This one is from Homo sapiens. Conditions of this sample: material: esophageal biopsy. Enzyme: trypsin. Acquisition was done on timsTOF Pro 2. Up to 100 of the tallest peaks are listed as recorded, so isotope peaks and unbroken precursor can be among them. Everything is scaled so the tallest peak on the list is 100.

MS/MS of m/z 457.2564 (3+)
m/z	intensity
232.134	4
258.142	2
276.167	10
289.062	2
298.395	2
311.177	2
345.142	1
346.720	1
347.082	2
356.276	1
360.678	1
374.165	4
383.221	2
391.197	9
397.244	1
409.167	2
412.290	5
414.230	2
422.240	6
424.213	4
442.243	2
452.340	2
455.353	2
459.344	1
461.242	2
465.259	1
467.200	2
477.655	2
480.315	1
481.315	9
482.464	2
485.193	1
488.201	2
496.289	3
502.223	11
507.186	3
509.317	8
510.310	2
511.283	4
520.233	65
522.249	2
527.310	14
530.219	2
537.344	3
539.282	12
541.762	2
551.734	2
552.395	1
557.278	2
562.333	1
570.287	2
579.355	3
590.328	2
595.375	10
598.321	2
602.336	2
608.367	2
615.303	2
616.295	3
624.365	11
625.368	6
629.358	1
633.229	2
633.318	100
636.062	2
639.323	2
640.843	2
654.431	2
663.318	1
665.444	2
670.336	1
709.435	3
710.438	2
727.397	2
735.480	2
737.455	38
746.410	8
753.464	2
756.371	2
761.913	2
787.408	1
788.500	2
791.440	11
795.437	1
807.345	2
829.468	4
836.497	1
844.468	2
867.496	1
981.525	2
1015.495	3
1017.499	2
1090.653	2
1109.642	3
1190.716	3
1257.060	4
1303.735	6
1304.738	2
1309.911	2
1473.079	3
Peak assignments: 276.167 is y2; 374.165 is y3-NH3; 391.197 is y3; 412.290 is b4; 414.230 is internal KIGD; 422.240 is y7^2+; 502.223 is y4-H2O; 509.317 is b5-H2O; 520.233 is y4; 527.310 is b5; 598.321 is b11^2+; 615.303 is y5-H2O; 616.295 is y5-NH3; 624.365 is b6; 625.368 is b6 M+1; 633.318 is y5; 737.455 is b7; 746.410 is y6; 1015.495 is y9
Peptide call: IKIGDPLLEDTR, confident, 99%
Formula: C60H104N16O20
Explained intensity: 60%
Bond coverage: 9 of 11
Protein's organism: Homo sapiens
Order not fixed by the main ion series: I1-I3